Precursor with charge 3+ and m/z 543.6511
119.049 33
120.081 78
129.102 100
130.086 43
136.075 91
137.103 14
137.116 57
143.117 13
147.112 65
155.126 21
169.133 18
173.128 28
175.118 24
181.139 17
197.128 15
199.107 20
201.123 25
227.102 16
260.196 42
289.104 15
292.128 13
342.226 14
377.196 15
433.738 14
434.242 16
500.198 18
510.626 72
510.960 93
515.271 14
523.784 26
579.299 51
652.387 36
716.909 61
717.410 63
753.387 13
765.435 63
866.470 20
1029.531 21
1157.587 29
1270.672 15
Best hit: VPEQRIELYQILK (prob. 90%)
Modified residues: none
Formula: C75H125N19O21
Mass error: +1.1 ppm
Matched intensity: 55%
Organism: Homo sapiens
Measured neutral mass: 1627.931 Da
Residues the ladder does not order: Q4-I11
Matched peaks: 129.102 = y1-H2O, 130.086 = y1-NH3, 136.075 = Y immonium, 147.112 = y1, 169.133 = a2, 197.128 = b2, 260.196 = y2, 510.626 = y12^3, 510.960 = y12^3 isotope, 652.387 = y10^2, 716.909 = y11^2, 717.410 = y11^2 isotope, 753.387 = internal PEQRIE, 765.435 = y12^2

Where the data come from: The material is from Homo sapiens. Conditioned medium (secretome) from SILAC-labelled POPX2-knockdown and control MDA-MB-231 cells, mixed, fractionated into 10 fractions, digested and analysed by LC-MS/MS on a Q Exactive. Experimental condition: strain: MDA-MB-231; material: conditioned medium (secretome); method: SILAC, Q Exactive. Proteolysis: trypsin. Fragmentation was carried out by HCD.